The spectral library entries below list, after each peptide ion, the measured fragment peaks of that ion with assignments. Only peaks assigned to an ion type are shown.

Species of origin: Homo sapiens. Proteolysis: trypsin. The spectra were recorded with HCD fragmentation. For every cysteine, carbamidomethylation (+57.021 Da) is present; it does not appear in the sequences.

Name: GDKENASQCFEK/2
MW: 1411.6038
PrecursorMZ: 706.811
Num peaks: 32
102.055 5 imm(E)
120.081 8 imm(F)
129.102 100 y1-H2O+
130.086 15 y1-NH3+
133.043 4 imm(C(cam))
147.113 23 y1+
173.055 5 b2+
258.145 10 y2-H2O+
276.155 11 y2+
283.139 16 b3-H2O+
301.151 6 b3+
402.197 4 a4+
412.182 18 b4-H2O+
423.224 8 y3+
430.193 18 b4+
437.146 2 internal CFE
544.234 5 b5+
583.254 15 y4+
587.278 5 a6+
612.275 3 y10-NH3++
615.274 6 b6+
620.784 23 y10++
678.301 5 y11++
697.807 11 precursor-H2O++
698.301 22 precursor-NH3++
711.310 7 y5+
798.341 29 y6+
869.381 19 y7+
966.390 6 y8-NH3+
983.424 34 y8+
1094.450 6 y9-H2O+
1112.465 25 y9+
Match probability: 0.99